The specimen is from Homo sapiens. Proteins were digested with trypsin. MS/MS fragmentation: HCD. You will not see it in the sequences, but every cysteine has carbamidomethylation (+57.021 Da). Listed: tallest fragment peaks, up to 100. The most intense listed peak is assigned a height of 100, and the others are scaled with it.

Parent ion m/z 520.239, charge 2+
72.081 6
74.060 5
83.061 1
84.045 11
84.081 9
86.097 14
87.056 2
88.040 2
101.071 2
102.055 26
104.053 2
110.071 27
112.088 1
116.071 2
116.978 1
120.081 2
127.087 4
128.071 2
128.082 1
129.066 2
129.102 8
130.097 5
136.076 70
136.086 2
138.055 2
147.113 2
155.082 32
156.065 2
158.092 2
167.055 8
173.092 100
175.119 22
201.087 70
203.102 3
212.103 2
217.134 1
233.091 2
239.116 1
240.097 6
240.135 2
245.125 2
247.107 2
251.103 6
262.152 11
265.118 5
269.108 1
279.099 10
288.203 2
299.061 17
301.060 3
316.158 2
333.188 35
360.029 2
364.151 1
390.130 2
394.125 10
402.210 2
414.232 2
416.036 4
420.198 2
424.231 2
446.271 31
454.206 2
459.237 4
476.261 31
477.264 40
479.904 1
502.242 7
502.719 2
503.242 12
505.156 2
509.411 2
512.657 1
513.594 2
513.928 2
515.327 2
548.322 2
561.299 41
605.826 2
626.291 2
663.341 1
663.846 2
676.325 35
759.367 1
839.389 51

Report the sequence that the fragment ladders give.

With a charge of 2+, the precursor at m/z 520.239 amounts to 1038.463 Da as a neutral molecule.

Take water plus a proton (19.018) as the start and read the y series from the C-terminus:
y1 175.119: +156.101 = R
y2 262.152: +87.033 = S
y3 333.188: +71.036 = A
y4 446.271: +113.083 = L/I
y5 561.299: +115.028 = D
y6 676.325: +115.026 = D
y7 839.389: +163.064 = Y
Gap from the last y ion to MH+: 200.08 = a gap (could be A + E, in either order)

b series | from N-terminus | start H+ (1.007):
b2 201.087: +200.080 = a gap (could be A + E, in either order)
b3 364.151: +163.064 = Y

These steps get as far as [gap 200.080]YDDLASR, leaving the gaps open. Mass does not tell L from I, so L stands for either.

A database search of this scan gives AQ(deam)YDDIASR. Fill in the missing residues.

Gap 200.080 -> AQ(deam) (200.080)
Whole peptide: calculated 1038.462 Da, measured 1038.463.

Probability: 99%
Assignments:
ion	m/z
a2	173.092
Y immonium	136.076
b2	201.087
y7	839.389
y5	561.299
y6	676.325
y3	333.188
y4	446.271
y1	175.119
L/I immonium	86.097
y2	262.152
internal YDD	394.125
internal YD	279.099
internal YD-CO	251.103
D immonium	88.040
y7(2+)	420.198
y1-NH3	158.092
y2-NH3	245.125
y3-NH3	316.158
b3	364.151
R-NH3 immonium	112.088